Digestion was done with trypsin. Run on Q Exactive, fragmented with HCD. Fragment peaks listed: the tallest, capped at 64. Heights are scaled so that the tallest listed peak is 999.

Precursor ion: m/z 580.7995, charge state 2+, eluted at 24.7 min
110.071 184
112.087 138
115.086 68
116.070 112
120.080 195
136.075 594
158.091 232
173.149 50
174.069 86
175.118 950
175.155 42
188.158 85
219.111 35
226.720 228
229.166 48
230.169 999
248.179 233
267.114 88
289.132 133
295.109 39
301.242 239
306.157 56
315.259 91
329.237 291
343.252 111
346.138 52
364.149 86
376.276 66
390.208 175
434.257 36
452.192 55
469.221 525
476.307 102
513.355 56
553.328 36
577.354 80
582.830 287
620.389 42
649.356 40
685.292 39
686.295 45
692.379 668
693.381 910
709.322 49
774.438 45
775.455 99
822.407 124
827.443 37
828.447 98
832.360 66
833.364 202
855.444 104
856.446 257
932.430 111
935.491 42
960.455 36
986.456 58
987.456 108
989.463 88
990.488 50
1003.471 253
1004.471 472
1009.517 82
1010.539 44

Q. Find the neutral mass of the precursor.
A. (m/z − 1.00728) × 2 = 1159.584 Da.

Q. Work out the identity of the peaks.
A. 175.118 [y1 +R]; 306.157 [y2 +M]; 469.221 [y3 +Y]; 685.292 [y5 +TD]; 832.360 [y6 +F]; 329.237 [b1 +(tmt)-V]; 476.307 [b2 +F]; 577.354 [b3 +T]; 692.379 [b4 +D]; 855.444 [b5 +Y]; 158.091 [y1-NH3]; 289.132 [y2-NH3]; 452.192 [y3-NH3]; 301.242 [a1]; 827.443 [a5]; 346.138 [int(FTD-H2O)]; 364.149 [int(FTD)]; 112.087 [R-NH3 immonium]; 120.080 [F immonium]; 136.075 [Y immonium]; 230.169 [tag ion]

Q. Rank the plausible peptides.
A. (tmt)-VFTDYMR
Estimated probability: 99%

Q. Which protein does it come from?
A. Transketolase-1, chloroplastic (TKL-1, Q8RWV0), residues 514 to 520 (other genes whose proteins hold it: 5).

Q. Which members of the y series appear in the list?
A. y1, y2, y3, y5 and y6.